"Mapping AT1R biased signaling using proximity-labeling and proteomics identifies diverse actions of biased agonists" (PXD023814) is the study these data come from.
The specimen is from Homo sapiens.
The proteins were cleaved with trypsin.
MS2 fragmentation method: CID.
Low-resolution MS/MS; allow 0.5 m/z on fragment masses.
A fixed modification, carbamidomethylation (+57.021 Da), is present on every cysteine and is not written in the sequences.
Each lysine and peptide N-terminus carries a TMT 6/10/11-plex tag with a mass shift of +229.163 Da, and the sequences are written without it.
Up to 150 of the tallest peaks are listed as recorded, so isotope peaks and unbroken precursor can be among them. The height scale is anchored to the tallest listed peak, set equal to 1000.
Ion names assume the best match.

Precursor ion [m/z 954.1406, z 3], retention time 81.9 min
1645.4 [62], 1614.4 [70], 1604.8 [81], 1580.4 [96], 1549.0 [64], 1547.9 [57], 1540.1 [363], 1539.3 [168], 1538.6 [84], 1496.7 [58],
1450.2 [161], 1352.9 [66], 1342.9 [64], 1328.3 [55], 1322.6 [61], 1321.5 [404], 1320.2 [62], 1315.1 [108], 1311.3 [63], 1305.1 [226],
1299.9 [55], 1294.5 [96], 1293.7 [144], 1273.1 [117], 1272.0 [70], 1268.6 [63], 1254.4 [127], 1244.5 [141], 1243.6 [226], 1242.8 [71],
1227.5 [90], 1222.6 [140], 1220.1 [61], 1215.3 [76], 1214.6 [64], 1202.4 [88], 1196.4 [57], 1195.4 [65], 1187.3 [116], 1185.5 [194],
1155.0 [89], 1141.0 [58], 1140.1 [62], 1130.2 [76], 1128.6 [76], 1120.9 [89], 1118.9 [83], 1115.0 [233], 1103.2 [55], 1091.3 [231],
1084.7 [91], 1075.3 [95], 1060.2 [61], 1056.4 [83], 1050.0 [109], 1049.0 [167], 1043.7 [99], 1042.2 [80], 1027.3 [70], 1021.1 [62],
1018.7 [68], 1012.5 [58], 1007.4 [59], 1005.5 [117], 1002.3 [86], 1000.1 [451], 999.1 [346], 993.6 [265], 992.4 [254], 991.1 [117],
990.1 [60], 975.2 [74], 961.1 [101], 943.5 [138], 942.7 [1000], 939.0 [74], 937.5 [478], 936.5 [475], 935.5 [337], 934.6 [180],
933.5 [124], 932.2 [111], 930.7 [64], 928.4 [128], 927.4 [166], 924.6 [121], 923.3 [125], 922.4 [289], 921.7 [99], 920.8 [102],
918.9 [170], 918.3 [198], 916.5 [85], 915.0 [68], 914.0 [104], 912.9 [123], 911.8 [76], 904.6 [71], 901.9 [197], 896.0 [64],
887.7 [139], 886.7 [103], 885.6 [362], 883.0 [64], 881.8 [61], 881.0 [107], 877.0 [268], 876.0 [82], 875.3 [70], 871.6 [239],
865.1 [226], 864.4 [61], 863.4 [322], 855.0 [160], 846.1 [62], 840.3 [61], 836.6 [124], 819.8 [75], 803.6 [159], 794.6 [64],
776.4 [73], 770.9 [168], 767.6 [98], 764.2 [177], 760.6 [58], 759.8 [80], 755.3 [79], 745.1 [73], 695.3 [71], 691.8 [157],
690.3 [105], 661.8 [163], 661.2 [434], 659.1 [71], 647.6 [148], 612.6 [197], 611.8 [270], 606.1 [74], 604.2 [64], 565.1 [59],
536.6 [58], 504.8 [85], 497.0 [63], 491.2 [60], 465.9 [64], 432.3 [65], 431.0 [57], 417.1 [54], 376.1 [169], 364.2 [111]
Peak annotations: 376.1 (y1) | 491.2 (y2) | 604.2 (y3) | 611.8 (b8 2+) | 661.2 (b9 2+) | 764.2 (y4) | 803.6 (b12 2+) | 863.4 (y5) | 864.4 (y5 iso1) | 885.6 (b13 2+) | 992.4 (y6) | 999.1 (b15 2+) | 1002.3 (b6) | 1049.0 (b16 2+) | 1185.5 (b18 2+) | 1222.6 (b8) | 1254.4 (y8) | 1321.5 (b9) | 1322.6 (b9 iso1)
Match: RNEDEEGYVPTSYVEVCLDK (99%)
Modifications: only the fixed ones
Chemical formula: C118[13C]8H196N28[15N]2O43S
Theoretical neutral mass: 2859.4002 Da
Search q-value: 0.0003
Taxon: Homo sapiens
Neutral mass: 2859.400 Da
Order taken from the database: R1-E6, G7-Y8, P10-S12